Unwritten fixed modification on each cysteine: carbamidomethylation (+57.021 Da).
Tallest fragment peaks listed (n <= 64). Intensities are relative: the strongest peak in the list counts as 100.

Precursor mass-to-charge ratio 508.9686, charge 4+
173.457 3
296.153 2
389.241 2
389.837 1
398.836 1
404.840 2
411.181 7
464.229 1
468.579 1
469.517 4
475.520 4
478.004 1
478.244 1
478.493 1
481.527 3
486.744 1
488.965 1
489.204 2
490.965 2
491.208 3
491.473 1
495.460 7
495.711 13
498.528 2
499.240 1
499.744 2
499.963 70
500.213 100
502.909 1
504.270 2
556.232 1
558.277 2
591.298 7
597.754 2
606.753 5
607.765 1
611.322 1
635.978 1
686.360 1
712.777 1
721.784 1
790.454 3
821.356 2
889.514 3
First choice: EAGRSHWDDGTN(deam)DSDLEK (prob. 80%); or something unlisted (prob. 20%)
Assignments:
173.457 3 unknown
296.153 2 y5++
389.241 2 y3
389.837 1 unknown
398.836 1 unknown
404.840 2 b11+++
411.181 7 y7++
464.229 1 unknown
468.579 1 unknown
469.517 4 unknown
475.520 4 unknown
478.004 1 unknown
478.244 1 unknown
478.493 1 unknown
481.527 3 b13+++
486.744 1 unknown
488.965 1 unknown
489.204 2 unknown
490.965 2 unknown
491.208 3 unknown
491.473 1 unknown
495.460 7 unknown
495.711 13 unknown
498.528 2 unknown
499.240 1 unknown
499.744 2 unknown
499.963 70 unknown
500.213 100 unknown
502.909 1 unknown
504.270 2 y4
556.232 1 b10++
558.277 2 unknown
591.298 7 y5
597.754 2 b11-H2O++
606.753 5 b11++
607.765 1 unknown
611.322 1 unknown
635.978 1 unknown
686.360 1 unknown
712.777 1 b13-H2O++
721.784 1 b13++
790.454 3 unknown
821.356 2 y7
889.514 3 unknown

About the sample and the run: The sample derives from Mus musculus. Sample details: run type: fraction series; strain: C57BL/6; material: cerebellum; extract: synaptosome fraction; treatment: DSSO cross-linking; fraction: SCX fraction 18. Protease for the digest: trypsin. Instrument: LTQ Orbitrap Elite (fragmentation by CID).